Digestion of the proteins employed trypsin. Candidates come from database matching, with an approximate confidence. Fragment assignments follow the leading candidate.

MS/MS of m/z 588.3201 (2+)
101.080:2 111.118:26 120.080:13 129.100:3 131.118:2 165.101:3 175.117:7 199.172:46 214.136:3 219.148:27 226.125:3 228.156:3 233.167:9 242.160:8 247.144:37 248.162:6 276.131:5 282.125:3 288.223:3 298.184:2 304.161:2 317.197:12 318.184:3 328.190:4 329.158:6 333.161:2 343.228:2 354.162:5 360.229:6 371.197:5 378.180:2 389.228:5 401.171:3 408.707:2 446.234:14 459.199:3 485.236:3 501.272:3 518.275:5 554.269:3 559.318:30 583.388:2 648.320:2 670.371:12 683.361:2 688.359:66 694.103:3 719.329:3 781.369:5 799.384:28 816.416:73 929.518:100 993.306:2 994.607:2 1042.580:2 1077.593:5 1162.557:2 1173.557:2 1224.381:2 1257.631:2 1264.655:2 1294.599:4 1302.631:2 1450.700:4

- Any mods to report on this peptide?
  The answer is no.

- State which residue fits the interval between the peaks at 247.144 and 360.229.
  The spacing comes out at 113.085. That corresponds to leucine or isoleucine (L/I), residue mass 113.084.

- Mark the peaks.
  F immonium at 120.080, y1+ at 175.117, a2+ at 219.148, b2+ at 247.144, y3+ at 317.197, b3+ at 360.229, internal LQE at 371.197, y7++ at 408.707, y4+ at 446.234, y5+ at 559.318, y6-H2O+ at 670.371, y6+ at 688.359, y7-NH3+ at 799.384, y7+ at 816.416, y8+ at 929.518

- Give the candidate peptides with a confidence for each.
  VFLQELEAAR
Probability correct: 0.99